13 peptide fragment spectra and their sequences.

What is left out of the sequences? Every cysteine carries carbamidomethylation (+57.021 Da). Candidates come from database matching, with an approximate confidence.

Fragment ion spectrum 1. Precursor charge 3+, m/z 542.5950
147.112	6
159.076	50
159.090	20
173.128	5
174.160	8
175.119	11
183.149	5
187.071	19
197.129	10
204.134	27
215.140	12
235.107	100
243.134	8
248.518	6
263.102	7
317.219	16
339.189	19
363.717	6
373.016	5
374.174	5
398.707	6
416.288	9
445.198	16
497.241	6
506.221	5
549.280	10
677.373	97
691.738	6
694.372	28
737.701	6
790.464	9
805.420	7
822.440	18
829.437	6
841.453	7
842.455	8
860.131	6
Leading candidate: DANWDAYLPNYRK - 90%
Elemental formula: C74H104N20O22; From protein: KRR1 small subunit processome component (krr-1, O16311)
Peak labels: 147.112: y1, 159.076: a2, 159.090: W immonium, 187.071: b2, 339.189: y5(2+), 677.373: y5

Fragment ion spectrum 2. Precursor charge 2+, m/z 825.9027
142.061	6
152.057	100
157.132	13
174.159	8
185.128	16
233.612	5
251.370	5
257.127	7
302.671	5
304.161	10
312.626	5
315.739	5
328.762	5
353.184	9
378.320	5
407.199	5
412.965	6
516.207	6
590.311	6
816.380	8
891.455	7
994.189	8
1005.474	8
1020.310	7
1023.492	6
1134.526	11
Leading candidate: LAANFENSVDSVEQK - 90%
Elemental formula: C70H111N19O27; From protein: Mitochondrial elongation factor G2 (fusm-2, Q95Y73)
Peak labels: 157.132: a2, 185.128: b2, 257.127: internal-AAN, 353.184: b4-NH3, 590.311: y5, 891.455: y8, 1005.474: y9, 1134.526: y10

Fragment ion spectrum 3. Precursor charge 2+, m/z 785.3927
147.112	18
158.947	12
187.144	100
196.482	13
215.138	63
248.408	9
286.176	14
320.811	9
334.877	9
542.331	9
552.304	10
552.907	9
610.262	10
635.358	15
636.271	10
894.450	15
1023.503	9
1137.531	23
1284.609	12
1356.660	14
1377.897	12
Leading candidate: TIAFNENDIEYIK - 99%
Elemental formula: C71H108N16O24; From protein: tRNA (32-2'-O)-methyltransferase regulator THADA (CELE_Y92H12A.5, W6RTG0)
Peak labels: 147.112: y1, 187.144: a2, 215.138: b2, 286.176: b3, 552.304: y4, 894.450: y7, 1023.503: y8, 1137.531: y9, 1284.609: y10

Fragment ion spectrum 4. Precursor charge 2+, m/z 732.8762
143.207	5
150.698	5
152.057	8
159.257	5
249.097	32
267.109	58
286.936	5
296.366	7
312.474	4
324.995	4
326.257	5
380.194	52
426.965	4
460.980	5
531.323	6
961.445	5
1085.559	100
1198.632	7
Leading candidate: EHLPIDNDATIAR - 90%
Elemental formula: C62H101N19O22; From protein: Mediator of RNA polymerase II transcription subunit 1.1 (sop-3, Q9N4G4)
Peak labels: 249.097: b2-H2O, 267.109: b2, 380.194: b3, 531.323: y5, 1085.559: y10, 1198.632: y11

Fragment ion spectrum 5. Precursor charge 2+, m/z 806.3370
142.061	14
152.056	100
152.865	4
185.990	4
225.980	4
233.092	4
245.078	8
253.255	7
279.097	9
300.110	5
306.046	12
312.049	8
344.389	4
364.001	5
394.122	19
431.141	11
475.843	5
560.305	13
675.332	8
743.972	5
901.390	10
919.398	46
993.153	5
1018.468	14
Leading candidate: YDDEAVEDDGENLK - 90%
Elemental formula: C66H98N16O31; From protein: NUC153 domain-containing protein (CELE_K07F5.14, Q21298)
Peak labels: 279.097: b2, 394.122: b3, 431.141: internal-DDEA, 560.305: y5, 675.332: y6, 901.390: y8-H2O, 919.398: y8, 1018.468: y9

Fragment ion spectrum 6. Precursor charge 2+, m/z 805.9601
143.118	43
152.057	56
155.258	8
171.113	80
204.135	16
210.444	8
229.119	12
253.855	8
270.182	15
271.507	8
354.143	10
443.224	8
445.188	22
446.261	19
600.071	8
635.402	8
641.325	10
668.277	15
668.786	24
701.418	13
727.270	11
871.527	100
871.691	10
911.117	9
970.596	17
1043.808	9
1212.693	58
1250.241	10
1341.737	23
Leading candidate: AVVEGGGAVGLAAILEGK - 90%
Elemental formula: C71H123N19O23; From protein: L-serine deaminase (srdh-1, Q21080)
Peak labels: 143.118: a2, 171.113: b2, 204.135: y2, 229.119: internal-VE, 270.182: b3, 446.261: y4, 641.325: b8, 701.418: y7, 871.527: y9, 970.596: y10, 1212.693: y14, 1341.737: y15

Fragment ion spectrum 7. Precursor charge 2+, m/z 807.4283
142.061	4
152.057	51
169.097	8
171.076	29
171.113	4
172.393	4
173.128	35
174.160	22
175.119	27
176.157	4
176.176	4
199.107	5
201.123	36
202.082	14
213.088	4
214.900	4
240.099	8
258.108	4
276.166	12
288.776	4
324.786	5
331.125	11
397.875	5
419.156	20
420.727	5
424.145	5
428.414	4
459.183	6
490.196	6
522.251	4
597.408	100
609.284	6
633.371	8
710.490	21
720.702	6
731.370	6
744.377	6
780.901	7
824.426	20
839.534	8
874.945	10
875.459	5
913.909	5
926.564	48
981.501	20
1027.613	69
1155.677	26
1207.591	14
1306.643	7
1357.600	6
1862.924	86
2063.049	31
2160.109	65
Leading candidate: SNEQQTSEIPVIIR - 99%
Elemental formula: C68H116N20O25; From protein: LisH domain-containing protein (CELE_F46B6.5, H2L2B2)
Peak labels: 175.119: y1, 202.082: b2, 331.125: b3, 459.183: b4, 597.408: y5, 710.490: y6, 839.534: y7, 926.564: y8, 1027.613: y9, 1155.677: y10

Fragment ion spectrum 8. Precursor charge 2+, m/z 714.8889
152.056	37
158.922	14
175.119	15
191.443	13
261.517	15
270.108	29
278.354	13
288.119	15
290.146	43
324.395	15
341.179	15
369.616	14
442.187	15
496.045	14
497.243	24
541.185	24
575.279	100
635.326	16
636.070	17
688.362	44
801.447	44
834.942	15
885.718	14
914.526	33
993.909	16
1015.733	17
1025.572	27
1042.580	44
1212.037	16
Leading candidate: ESAVQLLLGLDDR - 99%
Elemental formula: C61H105N17O22; From protein: Tight junction protein ZO-1 (zoo-1, Q8I103)
Peak labels: 175.119: y1, 270.108: b3-H2O, 288.119: b3, 290.146: y2, 575.279: y5, 688.362: y6, 801.447: y7, 914.526: y8, 1025.572: y9-NH3, 1042.580: y9

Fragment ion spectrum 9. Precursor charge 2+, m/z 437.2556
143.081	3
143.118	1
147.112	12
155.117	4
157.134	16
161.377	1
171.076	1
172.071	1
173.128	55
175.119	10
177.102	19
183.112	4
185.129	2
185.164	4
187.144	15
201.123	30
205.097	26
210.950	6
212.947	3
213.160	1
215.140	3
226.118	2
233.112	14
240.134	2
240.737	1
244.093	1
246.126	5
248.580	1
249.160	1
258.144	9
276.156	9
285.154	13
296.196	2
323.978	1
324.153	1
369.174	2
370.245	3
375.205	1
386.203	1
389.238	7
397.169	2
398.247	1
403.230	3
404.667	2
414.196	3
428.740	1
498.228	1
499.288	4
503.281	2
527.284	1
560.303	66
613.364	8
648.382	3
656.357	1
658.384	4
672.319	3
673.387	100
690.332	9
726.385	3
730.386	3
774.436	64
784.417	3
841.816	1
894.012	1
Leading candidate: VTIGNLEK - 99%
Elemental formula: C38H68N10O13
Peak labels: 147.112: y1, 172.071: internal-GN, 173.128: a2, 183.112: b2-H2O, 187.144: internal-TI-CO, 201.123: b2, 215.140: internal-TI, 258.144: y2-H2O, 276.156: y2, 285.154: internal-IGN, 296.196: b3-H2O, 386.203: internal-TIGN, 389.238: y3, 414.196: internal-GNLE, 428.740: precursor-NH3(2+), 503.281: y4, 560.303: y5, 656.357: y6-NH3, 673.387: y6, 774.436: y7

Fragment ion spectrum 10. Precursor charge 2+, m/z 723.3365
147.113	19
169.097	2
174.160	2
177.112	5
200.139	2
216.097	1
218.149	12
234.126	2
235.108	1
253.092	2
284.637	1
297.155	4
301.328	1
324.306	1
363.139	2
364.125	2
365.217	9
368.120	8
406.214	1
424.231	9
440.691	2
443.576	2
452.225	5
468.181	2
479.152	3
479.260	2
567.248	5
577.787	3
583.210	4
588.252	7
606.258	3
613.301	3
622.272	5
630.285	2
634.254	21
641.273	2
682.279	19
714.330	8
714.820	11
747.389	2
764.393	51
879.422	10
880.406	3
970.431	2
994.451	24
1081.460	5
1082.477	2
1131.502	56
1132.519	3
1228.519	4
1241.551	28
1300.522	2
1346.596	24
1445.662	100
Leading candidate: VSQHDDPTSNFAK - 99%
Elemental formula: C61H92N18O23; From protein: Acetyl-CoA carboxylase (pod-2, H2L0M0)
Peak labels: 147.113: y1, 169.097: b2-H2O, 200.139: y2-H2O, 216.097: internal-SQ, 218.149: y2, 253.092: internal-HD, 297.155: b3-H2O, 365.217: y3, 368.120: internal-HDD, 424.231: a4, 440.691: b8(2+), 452.225: b4, 468.181: internal-SQHD, 479.260: y4, 567.248: b5, 606.258: b11-NH3(2+), 630.285: y11(2+), 641.273: b12-H2O(2+), 682.279: b6, 714.330: precursor-H2O(2+), 714.820: precursor-NH3(2+), 764.393: y7, 879.422: y8, 994.451: y9, 1081.460: b10, 1131.502: y10, 1228.519: b11, 1241.551: y11-H2O, 1346.596: y12, 1445.662: precursor

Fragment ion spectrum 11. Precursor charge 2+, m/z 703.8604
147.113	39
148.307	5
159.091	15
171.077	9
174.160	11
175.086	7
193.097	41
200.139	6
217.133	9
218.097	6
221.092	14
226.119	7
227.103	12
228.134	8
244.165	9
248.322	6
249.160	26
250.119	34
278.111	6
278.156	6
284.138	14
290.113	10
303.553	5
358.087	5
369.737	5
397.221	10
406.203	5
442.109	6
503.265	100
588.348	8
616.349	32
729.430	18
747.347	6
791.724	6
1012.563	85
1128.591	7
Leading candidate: GYSSPWILPQMK - 99%
Elemental formula: C66H99N15O17S; From protein: Large ribosomal subunit protein mL46 (mrpl-46, C0VXV6)
Peak labels: 147.113: y1, 159.091: W immonium, 193.097: a2, 221.092: b2, 226.119: internal-PQ, 278.156: y2, 284.138: internal-PW, 290.113: b3-H2O, 397.221: internal-PWI, 503.265: y4, 616.349: y5, 729.430: y6, 1012.563: y8

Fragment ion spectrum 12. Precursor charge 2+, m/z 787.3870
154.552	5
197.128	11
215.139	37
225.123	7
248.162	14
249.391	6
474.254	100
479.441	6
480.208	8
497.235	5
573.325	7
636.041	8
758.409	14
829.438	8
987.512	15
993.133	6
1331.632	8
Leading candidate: EIDTGASAAANVPETK - 90%
Elemental formula: C65H108N18O27; From protein: NOmpA Homolog (Drosophila nompA: no mechanoreceptor potential A) (noah-1, Q8T3B7)
Peak labels: 197.128: internal-VP, 215.139: a2, 225.123: b2-H2O, 248.162: y2, 474.254: y4, 573.325: y5, 758.409: y7, 829.438: y8, 987.512: y10, 1331.632: y14

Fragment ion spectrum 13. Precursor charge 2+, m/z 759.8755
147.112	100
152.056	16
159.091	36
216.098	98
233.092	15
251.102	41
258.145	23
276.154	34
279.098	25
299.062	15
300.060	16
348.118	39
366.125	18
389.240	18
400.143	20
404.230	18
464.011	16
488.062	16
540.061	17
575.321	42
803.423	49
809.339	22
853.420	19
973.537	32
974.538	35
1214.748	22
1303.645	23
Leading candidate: TNSNEGLLDWIEK - 99%
Elemental formula: C66H103N17O24; From protein: Deoxyribonuclease TATDN2 (CELE_Y24F12A.1, Q9U2Q7)
Peak labels: 147.112: y1, 159.091: W immonium, 216.098: b2, 258.145: y2-H2O, 276.154: y2, 389.240: y3, 400.143: b4-NH3, 575.321: y4, 803.423: y6, 973.537: y8, 974.538: y8 isotope, 1303.645: y11

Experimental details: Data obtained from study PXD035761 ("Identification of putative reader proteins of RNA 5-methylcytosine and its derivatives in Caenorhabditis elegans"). The sample derives from Caenorhabditis elegans. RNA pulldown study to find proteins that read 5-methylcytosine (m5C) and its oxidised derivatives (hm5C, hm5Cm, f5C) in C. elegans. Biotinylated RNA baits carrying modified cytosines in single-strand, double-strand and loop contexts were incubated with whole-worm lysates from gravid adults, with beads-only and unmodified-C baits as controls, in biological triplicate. Enzyme: trypsin. Source instrument: Q Exactive. These are deconvoluted peaks, so an ion of higher charge, the precursor included, can appear at its 1+ m/z.